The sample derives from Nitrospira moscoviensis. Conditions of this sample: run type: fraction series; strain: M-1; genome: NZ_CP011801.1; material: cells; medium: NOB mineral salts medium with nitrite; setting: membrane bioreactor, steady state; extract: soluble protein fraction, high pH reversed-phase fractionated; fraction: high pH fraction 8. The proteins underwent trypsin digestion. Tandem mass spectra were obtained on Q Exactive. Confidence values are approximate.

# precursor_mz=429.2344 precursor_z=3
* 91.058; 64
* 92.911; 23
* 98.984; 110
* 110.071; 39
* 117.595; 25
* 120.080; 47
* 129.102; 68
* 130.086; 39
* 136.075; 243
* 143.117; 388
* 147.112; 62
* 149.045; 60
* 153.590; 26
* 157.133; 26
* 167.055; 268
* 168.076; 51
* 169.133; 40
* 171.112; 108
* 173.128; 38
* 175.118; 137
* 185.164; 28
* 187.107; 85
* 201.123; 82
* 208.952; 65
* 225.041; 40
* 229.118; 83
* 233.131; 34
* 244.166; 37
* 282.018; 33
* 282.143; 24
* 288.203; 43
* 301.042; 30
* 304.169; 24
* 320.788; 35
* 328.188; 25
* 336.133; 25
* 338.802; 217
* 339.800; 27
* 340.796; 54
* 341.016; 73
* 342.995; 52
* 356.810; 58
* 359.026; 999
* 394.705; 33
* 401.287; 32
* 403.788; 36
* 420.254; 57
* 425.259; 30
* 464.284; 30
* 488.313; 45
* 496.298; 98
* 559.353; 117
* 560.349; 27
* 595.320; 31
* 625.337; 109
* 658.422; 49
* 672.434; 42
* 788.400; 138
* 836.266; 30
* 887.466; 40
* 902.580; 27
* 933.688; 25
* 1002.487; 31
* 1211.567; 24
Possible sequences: {"AVLDVYEAHIR": 0.99}
Mass error: -1.0 ppm
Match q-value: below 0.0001
Source protein: SGNH hydrolase-type esterase domain-containing protein (NITMOv2_0347, A0A0K2G773)
Location: 266-276
Species: Nitrospira moscoviensis
Fragment assignments:
- 110.071: immonium H
- 136.075: immonium Y
- 143.117: a2
- 171.112: b2
- 175.118: y1
- 288.203: y2
- 304.169: y5-H2O^2
- 394.705: y6^2
- 425.259: y3
- 496.298: y4
- 625.337: y5
- 788.400: y6
- 887.466: y7
- 1002.487: y8